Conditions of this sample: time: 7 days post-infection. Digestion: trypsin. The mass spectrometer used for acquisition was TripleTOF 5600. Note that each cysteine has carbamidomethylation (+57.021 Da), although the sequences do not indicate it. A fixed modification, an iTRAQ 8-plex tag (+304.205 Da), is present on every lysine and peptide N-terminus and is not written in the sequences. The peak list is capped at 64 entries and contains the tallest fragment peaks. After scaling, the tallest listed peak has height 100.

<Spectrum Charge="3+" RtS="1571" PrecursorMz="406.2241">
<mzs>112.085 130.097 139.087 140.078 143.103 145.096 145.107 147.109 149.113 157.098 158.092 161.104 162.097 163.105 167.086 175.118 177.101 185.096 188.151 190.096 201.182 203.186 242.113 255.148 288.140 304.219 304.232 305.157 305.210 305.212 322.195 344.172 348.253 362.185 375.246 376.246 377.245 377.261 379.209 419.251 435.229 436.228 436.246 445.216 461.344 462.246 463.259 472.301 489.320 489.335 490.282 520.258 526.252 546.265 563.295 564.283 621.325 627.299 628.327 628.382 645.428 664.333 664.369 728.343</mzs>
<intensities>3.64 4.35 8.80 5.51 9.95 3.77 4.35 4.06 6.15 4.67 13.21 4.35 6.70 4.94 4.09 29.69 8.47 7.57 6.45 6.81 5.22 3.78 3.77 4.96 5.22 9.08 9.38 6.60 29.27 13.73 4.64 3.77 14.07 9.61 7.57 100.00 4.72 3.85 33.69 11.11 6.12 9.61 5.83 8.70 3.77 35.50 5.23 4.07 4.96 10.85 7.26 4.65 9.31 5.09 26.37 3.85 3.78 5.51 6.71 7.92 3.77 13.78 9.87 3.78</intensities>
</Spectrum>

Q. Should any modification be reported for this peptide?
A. Yes, the following: oxidation on M5.

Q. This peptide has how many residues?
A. A total of 8 residues.

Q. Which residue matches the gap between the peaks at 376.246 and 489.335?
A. Difference 113.089, in line with leucine or isoleucine (L/I) (residue mass 113.084).

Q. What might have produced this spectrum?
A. ALTTM(ox)GFR (confidence 0.99)

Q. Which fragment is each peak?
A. 175.12 = y1 +R | 379.21 = y3 +GF | 526.25 = y4 +M(ox) | 627.30 = y5 +T | 728.34 = y6 +T | 376.25 = b1 +A | 489.34 = b2 +L | 158.09 = y1-NH3 | 305.16 = y2-NH3 | 362.19 = y3-NH3 | 462.25 = y4-CH4SO | 563.30 = y5-CH4SO | 348.25 = a1 | 461.34 = a2 | 305.21 = intact tag

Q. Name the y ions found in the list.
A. y1, y3, y4, y5 and y6.